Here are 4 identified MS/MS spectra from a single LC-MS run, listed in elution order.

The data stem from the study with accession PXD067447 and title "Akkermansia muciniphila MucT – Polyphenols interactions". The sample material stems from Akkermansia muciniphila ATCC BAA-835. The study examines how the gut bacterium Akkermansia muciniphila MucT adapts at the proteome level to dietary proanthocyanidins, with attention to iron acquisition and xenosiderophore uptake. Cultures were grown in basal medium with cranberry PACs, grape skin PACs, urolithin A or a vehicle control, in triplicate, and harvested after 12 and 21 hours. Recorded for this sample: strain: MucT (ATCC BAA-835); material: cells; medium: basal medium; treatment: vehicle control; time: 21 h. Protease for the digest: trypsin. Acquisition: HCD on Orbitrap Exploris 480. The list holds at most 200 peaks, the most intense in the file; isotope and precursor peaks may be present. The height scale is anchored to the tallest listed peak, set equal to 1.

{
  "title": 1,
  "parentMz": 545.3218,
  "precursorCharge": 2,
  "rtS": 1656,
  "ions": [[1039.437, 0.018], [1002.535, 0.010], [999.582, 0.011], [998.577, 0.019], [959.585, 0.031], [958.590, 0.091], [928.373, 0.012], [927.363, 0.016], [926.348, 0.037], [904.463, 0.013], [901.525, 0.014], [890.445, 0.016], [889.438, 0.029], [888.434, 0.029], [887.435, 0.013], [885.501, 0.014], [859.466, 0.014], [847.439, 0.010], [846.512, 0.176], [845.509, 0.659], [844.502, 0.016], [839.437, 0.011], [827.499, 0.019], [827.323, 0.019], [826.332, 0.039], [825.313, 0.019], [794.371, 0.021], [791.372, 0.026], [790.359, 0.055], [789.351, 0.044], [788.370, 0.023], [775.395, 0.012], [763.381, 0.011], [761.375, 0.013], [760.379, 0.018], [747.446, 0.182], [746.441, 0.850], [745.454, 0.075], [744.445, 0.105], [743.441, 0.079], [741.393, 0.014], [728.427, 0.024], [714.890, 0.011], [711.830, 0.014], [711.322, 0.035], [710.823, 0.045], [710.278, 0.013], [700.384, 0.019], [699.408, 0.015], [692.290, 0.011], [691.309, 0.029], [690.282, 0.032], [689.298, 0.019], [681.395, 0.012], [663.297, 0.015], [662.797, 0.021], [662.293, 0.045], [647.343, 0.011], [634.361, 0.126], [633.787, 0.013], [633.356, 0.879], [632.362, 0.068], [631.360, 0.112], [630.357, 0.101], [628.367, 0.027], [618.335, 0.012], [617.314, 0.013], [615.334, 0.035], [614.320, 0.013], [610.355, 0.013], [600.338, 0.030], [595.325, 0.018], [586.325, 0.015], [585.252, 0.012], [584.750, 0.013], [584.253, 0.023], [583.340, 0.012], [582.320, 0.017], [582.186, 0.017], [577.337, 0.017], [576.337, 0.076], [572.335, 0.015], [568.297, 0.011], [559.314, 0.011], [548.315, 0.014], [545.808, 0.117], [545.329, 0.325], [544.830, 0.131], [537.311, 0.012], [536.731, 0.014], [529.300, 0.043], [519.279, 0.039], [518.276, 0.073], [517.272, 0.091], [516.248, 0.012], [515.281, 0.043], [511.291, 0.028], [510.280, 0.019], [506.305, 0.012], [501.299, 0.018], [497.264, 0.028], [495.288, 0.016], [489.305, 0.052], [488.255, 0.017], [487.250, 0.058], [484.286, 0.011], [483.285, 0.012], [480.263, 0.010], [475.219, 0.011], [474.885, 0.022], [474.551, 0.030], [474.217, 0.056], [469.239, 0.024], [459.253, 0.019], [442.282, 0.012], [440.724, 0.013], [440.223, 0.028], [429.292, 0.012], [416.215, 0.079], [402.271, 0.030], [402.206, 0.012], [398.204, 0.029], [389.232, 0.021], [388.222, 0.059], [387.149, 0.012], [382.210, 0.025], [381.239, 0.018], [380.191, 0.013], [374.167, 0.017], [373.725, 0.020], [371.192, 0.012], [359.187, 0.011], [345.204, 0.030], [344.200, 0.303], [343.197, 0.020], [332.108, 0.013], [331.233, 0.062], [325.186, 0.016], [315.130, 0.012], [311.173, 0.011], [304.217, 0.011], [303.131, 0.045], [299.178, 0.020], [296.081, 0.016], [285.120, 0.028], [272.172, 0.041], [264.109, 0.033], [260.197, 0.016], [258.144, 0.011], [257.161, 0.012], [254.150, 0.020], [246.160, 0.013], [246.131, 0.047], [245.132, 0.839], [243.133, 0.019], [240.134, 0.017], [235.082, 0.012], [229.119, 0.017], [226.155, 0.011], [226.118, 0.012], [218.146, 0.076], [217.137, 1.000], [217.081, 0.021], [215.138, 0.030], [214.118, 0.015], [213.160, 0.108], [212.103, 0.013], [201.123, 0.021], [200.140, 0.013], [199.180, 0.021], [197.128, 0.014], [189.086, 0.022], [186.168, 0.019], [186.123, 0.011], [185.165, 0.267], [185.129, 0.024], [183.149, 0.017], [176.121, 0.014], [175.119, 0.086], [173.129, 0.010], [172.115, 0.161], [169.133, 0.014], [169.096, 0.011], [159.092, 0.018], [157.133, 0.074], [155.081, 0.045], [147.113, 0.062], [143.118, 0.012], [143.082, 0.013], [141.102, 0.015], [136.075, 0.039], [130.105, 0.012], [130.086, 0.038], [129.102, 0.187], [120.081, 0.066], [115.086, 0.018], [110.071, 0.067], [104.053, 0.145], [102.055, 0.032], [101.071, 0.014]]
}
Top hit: MLVIGSSALAK (confidence 99%)
PTMs: none; Organism: Akkermansia muciniphila; Precursor neutral mass: 1088.629 Da; Stretches of unproven order: L9-A10
Fragment annotation: 104.053 imm M, 129.102 y1-H2O, 130.086 y1-NH3, 130.105 y1-H2O M+1, 147.113 y1, 157.133 internal-AL-CO, 185.129 internal-AL, 185.165 internal-LV-CO, 186.168 internal-LV-CO M+1, 200.140 y2-H2O, 201.123 y2-NH3, 213.160 internal-LV, 217.137 a2, 240.134 internal-IGS-H2O, 245.132 b2, 258.144 internal-IGS, 303.131 internal-GSSA, 331.233 y3, 343.197 internal-SALA, 344.200 b3, 345.204 b3 M+1, 373.725 y8++, 402.271 y4, 489.305 y5, 576.337 y6, 577.337 y6 M+1, 633.356 y7, 634.361 y7 M+1, 728.427 y8-H2O, 741.393 b8-H2O, 746.441 y8, 747.446 y8 M+1, 827.499 y9-H2O, 845.509 y9, 846.512 y9 M+1, 958.590 y10

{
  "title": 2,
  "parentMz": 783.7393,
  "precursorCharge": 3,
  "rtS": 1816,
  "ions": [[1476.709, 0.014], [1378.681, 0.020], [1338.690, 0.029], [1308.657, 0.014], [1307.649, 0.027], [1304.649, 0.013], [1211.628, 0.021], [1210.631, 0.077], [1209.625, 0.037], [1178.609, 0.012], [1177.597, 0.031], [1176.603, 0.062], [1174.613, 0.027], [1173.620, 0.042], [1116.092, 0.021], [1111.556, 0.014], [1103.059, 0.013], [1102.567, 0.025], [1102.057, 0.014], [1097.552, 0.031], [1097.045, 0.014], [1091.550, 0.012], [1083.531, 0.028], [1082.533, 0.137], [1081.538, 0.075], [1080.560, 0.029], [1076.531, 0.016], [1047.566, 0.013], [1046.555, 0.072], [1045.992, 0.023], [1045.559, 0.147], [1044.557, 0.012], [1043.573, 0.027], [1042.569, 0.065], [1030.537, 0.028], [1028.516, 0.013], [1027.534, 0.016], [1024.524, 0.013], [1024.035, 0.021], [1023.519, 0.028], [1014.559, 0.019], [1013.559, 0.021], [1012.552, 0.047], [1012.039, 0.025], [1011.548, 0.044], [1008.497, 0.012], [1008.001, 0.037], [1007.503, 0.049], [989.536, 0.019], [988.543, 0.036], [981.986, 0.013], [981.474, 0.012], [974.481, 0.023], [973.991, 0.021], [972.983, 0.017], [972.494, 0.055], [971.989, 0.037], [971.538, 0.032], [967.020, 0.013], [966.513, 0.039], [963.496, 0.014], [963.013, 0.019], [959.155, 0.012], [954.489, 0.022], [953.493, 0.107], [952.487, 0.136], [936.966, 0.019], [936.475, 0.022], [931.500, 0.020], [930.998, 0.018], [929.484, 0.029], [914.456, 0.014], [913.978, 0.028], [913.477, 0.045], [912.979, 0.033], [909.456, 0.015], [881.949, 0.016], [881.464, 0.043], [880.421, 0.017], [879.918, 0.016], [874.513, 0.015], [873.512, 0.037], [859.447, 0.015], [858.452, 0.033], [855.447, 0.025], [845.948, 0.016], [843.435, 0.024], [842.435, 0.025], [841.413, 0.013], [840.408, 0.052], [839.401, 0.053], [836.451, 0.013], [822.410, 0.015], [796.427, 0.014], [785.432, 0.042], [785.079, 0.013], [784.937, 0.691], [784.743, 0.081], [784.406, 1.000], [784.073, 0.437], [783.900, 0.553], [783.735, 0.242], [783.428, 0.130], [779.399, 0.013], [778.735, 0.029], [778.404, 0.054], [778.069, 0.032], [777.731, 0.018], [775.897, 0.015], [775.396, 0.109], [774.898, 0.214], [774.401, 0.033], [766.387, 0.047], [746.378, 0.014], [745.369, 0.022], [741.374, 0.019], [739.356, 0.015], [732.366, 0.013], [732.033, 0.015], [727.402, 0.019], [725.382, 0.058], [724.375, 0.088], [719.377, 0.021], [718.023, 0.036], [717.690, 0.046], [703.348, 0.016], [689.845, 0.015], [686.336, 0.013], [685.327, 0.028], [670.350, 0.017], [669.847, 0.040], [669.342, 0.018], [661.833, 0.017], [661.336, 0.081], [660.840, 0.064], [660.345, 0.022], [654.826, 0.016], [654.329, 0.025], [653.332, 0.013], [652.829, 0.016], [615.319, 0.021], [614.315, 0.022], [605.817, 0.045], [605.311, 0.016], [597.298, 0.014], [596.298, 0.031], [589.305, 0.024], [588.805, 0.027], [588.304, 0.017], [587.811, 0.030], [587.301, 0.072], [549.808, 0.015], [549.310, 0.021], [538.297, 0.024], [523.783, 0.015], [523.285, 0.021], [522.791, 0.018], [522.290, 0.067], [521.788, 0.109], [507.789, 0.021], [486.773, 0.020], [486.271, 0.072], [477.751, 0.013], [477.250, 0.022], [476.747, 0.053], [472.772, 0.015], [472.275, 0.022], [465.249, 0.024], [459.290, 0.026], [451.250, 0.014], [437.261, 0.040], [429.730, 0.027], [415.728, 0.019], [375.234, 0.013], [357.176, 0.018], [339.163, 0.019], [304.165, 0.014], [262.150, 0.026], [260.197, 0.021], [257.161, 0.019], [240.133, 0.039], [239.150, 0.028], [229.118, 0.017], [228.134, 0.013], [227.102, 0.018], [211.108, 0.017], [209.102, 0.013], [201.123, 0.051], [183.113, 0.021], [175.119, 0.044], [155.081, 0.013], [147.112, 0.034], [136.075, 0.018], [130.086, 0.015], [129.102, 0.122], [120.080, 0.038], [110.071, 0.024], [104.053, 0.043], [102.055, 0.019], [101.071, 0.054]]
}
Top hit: KARMEELLAMMGDGTQKAQLK (confidence 99%)
PTMs: none; Organism: Akkermansia muciniphila; Precursor neutral mass: 2348.196 Da; Stretches of unproven order: K1-E6, G14-K17
Fragment annotation: 101.071 imm Q, 102.055 imm E, 104.053 imm M, 129.102 y1-H2O, 130.086 y1-NH3, 147.112 y1, 183.113 b2-NH3, 260.197 y2, 429.730 b7++, 437.261 y8++, 459.290 y4, 486.271 b8++, 486.773 b8++ M+1, 521.788 b9++, 522.290 b9++ M+1, 522.791 b9++ M+2, 523.285 y10++, 523.783 y10++ M+1, 587.301 b10++, 588.805 y11++, 589.305 y11++ M+1, 652.829 b11++, 653.332 b11++ M+1, 654.329 y12++, 654.826 y12++ M+1, 689.845 y13++, 745.369 b6, 746.378 b6 M+1, 777.731 precursor-H2O+++, 778.069 precursor-NH3+++, 778.404 precursor-NH3+++ M+1, 778.735 precursor-NH3+++ M+2, 783.735 precursor+++, 784.073 precursor+++ M+1, 784.406 precursor+++ M+2, 784.743 precursor+++ M+3, 858.452 b7, 873.512 y8, 874.513 y8 M+1, 971.538 b8, 972.494 b18-H2O++, 981.474 b18++, 988.543 y9, 1042.569 b9, 1043.573 b9 M+1, 1045.559 y10, 1046.555 y10 M+1, 1047.566 y10 M+2, 1102.057 b20++, 1102.567 b20++ M+1, 1103.059 b20++ M+2, 1173.620 b10, 1176.603 y11, 1177.597 y11 M+1, 1178.609 y11 M+2, 1304.649 b11, 1307.649 y12, 1308.657 y12 M+1, 1378.681 y13, 1476.709 b13
Probable co-eluting peptide: EVQKEIDWYLSR, charge 2, m/z 783.40; its peaks: 175.119 y1, 229.118 b2, 262.150 y2, 357.176 b3, 375.234 y3, 538.297 y4, 614.315 b5, 724.375 y5, 727.402 b6, 839.401 y6, 952.487 y7, 1081.538 y8, 1209.625 y9

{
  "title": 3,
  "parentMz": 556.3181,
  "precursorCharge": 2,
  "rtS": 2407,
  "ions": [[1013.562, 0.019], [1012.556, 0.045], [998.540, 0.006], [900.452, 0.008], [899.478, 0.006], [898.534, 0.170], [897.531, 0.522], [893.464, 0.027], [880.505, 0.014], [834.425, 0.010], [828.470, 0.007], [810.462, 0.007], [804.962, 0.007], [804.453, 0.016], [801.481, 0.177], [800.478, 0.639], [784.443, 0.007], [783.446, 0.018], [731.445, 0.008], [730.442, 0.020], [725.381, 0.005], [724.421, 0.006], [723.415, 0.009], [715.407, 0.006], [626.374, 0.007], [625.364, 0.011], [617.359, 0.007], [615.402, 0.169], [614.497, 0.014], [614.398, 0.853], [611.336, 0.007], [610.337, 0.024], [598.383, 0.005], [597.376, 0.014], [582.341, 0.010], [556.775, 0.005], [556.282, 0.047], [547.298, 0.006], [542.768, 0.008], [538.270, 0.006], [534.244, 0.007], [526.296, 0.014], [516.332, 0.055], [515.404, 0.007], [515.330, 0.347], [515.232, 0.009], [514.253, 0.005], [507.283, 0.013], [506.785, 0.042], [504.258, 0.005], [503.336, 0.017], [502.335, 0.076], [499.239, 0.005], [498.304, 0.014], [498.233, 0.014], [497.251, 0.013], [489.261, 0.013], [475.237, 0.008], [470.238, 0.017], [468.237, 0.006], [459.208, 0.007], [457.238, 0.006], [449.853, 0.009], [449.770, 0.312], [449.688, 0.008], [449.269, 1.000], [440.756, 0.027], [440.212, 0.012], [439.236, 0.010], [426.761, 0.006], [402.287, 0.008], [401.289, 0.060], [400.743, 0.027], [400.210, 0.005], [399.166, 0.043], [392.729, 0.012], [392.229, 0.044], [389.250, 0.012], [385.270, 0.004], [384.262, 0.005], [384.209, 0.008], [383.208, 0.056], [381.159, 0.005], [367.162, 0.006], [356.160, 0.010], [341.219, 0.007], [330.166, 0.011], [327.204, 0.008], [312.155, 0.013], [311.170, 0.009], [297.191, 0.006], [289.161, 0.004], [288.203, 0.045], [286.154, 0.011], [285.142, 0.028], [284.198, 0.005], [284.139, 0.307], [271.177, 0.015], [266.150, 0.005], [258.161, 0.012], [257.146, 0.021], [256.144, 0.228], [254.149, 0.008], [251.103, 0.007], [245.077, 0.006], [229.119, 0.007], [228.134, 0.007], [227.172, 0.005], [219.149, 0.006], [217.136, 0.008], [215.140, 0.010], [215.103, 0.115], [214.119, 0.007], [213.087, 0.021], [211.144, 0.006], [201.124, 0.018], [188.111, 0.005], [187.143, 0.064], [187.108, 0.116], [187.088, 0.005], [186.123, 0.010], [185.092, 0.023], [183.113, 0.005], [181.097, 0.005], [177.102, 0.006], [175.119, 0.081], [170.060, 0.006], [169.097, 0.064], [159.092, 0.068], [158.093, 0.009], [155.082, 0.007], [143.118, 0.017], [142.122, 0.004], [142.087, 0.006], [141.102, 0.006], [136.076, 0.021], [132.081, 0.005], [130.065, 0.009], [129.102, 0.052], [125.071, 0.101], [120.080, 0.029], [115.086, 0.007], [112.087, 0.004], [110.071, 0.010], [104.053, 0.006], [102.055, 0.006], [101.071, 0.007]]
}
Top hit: VDPWVNLLR (confidence 99%)
PTMs: none; Organism: Akkermansia muciniphila; Precursor neutral mass: 1110.622 Da; Stretches of unproven order: none
Fragment annotation: 112.087 imm R-NH3, 158.093 y1-NH3, 159.092 imm W, 175.119 y1, 185.092 internal-DP-CO, 186.123 internal-VN-CO, 187.108 a2, 188.111 a2 M+1, 213.087 internal-DP, 214.119 internal-VN, 215.103 b2, 228.134 internal-NL, 256.144 internal-PW-CO, 257.146 internal-PW-CO M+1, 258.161 internal-WV-CO, 271.177 y2-NH3, 284.139 internal-PW, 285.142 internal-PW M+1, 286.154 internal-WV, 288.203 y2, 312.155 b3, 327.204 internal-VNL, 341.219 internal-NLL, 383.208 internal-PWV, 384.209 internal-PWV M+1, 384.262 y3-NH3, 392.229 y6-NH3++, 392.729 y6-NH3++ M+1, 399.166 internal-DPW, 400.743 y6++, 401.289 y3, 440.756 y7-NH3++, 449.269 y7++, 449.770 y7++ M+1, 470.238 a4, 497.251 internal-PWVN, 498.233 b4, 498.304 y4-NH3, 499.239 b4 M+1, 506.785 y8++, 507.283 y8++ M+1, 515.330 y4, 516.332 y4 M+1, 597.376 y5-NH3, 598.383 y5-NH3 M+1, 610.337 internal-PWVNL, 611.336 internal-PWVNL M+1, 614.398 y5, 615.402 y5 M+1, 723.415 internal-PWVNLL, 724.421 internal-PWVNLL M+1, 783.446 y6-NH3, 784.443 y6-NH3 M+1, 800.478 y6, 801.481 y6 M+1, 880.505 y7-NH3, 897.531 y7, 898.534 y7 M+1, 1012.556 y8, 1013.562 y8 M+1
Probable co-eluting peptide: TIDELKKLNLPAGVDITIRI, charge 4, m/z 556.33; its peaks: 215.140 b2, 330.166 b3, 459.208 b4, 502.335 y4, 730.442 y6

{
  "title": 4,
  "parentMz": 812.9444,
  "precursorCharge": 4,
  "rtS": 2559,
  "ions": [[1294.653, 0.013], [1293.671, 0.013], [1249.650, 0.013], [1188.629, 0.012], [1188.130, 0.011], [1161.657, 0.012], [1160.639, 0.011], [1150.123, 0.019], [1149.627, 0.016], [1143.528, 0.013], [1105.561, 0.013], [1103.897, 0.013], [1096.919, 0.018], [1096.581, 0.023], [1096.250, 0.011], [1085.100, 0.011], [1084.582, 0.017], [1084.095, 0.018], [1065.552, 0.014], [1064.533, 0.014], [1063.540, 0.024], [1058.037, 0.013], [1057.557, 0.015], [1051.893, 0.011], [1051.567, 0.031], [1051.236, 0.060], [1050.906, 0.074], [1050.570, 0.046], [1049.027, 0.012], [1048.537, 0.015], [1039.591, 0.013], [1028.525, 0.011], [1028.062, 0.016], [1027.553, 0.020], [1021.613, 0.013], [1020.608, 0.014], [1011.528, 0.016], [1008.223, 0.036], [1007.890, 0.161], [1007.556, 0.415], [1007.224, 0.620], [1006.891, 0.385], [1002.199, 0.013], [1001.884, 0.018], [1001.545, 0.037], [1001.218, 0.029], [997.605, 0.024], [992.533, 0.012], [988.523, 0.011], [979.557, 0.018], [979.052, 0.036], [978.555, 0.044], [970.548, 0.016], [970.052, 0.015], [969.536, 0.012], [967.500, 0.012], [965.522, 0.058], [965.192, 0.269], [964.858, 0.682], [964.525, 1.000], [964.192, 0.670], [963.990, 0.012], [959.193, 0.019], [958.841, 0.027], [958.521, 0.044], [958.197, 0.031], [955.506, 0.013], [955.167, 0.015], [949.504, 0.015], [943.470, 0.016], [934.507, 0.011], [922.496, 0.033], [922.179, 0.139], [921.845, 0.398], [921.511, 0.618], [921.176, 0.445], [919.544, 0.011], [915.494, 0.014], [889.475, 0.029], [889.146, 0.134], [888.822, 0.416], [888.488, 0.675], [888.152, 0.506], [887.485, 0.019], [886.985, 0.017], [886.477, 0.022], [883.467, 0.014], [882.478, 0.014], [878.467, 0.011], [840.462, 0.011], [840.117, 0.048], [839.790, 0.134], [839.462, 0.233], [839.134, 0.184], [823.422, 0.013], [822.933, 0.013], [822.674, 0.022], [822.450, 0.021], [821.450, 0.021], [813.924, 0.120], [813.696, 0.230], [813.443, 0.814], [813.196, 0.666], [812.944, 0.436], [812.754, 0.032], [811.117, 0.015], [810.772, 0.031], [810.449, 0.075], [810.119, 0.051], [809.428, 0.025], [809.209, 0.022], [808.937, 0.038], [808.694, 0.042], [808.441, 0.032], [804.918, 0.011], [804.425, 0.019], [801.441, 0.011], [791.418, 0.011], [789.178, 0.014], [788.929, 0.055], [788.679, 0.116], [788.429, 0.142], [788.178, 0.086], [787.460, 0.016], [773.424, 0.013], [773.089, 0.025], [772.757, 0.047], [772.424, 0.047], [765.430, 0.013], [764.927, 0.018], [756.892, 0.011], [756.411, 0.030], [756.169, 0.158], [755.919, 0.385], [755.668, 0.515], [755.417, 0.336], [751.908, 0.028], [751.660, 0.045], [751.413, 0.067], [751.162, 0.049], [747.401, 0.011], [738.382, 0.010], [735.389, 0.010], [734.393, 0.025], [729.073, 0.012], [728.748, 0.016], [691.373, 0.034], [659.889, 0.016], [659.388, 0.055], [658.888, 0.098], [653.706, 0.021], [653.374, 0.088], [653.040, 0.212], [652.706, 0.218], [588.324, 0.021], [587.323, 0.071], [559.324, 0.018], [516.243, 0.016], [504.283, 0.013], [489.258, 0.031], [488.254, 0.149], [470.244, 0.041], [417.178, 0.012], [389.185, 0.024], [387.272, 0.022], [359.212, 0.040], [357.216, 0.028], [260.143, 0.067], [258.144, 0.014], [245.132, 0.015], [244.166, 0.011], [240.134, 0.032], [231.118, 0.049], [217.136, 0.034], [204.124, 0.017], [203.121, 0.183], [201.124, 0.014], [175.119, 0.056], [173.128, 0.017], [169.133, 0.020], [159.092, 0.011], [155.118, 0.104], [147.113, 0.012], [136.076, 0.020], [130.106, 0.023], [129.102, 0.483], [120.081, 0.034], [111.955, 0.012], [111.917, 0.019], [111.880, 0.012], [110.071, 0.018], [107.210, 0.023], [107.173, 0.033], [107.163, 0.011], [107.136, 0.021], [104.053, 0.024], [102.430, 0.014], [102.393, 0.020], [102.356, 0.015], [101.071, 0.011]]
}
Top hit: VMKEVFSIMLDGTRIPDRYPIGTLEVIR (confidence 99%)
PTMs: none; Organism: Akkermansia muciniphila; Precursor neutral mass: 3247.748 Da; Stretches of unproven order: L10-D11, G12-R14, P16-D17, R18-Y19, P20-I21, G22-E25, V26-I27
Fragment annotation: 104.053 imm M, 120.081 imm F, 136.076 imm Y, 173.128 internal-SI-CO, 175.119 y1, 201.124 internal-SI, 203.121 a2, 204.124 a2 M+1, 217.136 internal-IM-CO, 231.118 b2, 240.134 internal-KE-H2O, 245.132 internal-IM, 258.144 internal-KE, 260.143 internal-MK, 357.216 y6-NH3++, 359.212 b3, 387.272 y3, 389.185 internal-MKE, 470.244 b4-H2O, 488.254 b4, 489.258 b4 M+1, 504.283 internal-KEVF, 559.324 a5, 587.323 b5, 588.324 b5 M+1, 652.706 y17+++, 653.040 y17+++ M+1, 653.374 y17+++ M+2, 653.706 y17+++ M+3, 658.888 y11++, 659.388 y11++ M+1, 659.889 y11++ M+2, 728.748 y19+++, 734.393 b6, 755.417 y26++++, 755.668 y26++++ M+1, 755.919 y13-H2O++, 764.927 y13++, 765.430 y13++ M+1, 772.424 y20+++, 772.757 y20+++ M+1, 773.089 y20+++ M+2, 773.424 y20+++ M+3, 787.460 y7, 788.178 y27++++, 788.429 y27++++ M+1, 788.679 y27++++ M+2, 788.929 y27++++ M+3, 804.425 b14++, 808.441 precursor-H2O++++, 808.694 precursor-NH3++++, 810.119 y21+++, 810.449 y21+++ M+1, 812.944 precursor++++, 813.196 precursor++++ M+1, 813.443 precursor++++ M+2, 813.696 precursor++++ M+3, 839.134 y22+++, 839.462 y22+++ M+1, 839.790 y22+++ M+2, 888.152 y23+++, 888.488 y23+++ M+1, 888.822 y23+++ M+2, 921.176 y24+++, 921.511 y24+++ M+1, 921.845 y24+++ M+2, 922.179 y24+++ M+3, 934.507 b8, 964.192 y25+++, 964.525 y25+++ M+1, 964.858 y25+++ M+2, 965.192 y25+++ M+3, 970.052 y17-NH3++, 970.548 y17-NH3++ M+1, 978.555 y17++, 979.052 y17++ M+1, 979.557 y17++ M+2, 997.605 y9, 1006.891 y26+++, 1007.224 y26+++ M+1, 1007.556 y26+++ M+2, 1007.890 y26+++ M+3, 1027.553 y18-NH3++, 1028.062 y18-NH3++ M+1, 1050.570 y27+++, 1050.906 y27+++ M+1, 1051.236 y27+++ M+2, 1051.567 y27+++ M+3, 1065.552 b9, 1084.095 y19-NH3++, 1149.627 y20-NH3++, 1150.123 y20-NH3++ M+1, 1293.671 b11